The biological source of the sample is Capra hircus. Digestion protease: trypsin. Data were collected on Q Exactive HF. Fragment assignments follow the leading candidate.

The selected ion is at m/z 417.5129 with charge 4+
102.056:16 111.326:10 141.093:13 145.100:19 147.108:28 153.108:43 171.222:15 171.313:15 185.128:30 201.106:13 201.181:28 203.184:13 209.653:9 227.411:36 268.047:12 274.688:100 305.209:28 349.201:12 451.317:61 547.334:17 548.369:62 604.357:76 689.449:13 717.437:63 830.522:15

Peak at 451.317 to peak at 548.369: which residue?
The two peaks differ by 97.052; this matches proline (P), residue mass 97.053.

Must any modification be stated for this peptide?
Yes, the following: an iTRAQ 8-plex tag on the N-terminus and an iTRAQ 8-plex tag on K10.

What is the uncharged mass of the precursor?
From (m/z − 1.00728) × 4 we get 1666.022 Da.

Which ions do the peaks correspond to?
immonium E (102.056); int(LA) (185.128); y2++ (274.688); whole tag (305.209); y1 (451.317); b2 (547.334); y2 (548.369); b3 (604.357); a4 (689.449); b4 (717.437); b5 (830.522)

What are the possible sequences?
[iTRAQ8plex]-IEGLLAAFPK[iTRAQ8plex] [high]

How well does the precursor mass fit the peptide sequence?
The calculated value is m/z 417.5143, and the resulting error is -3.2 ppm.

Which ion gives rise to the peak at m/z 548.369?
It is y2 at m/z 548.369: the last 2 residues (PK), charge 1+.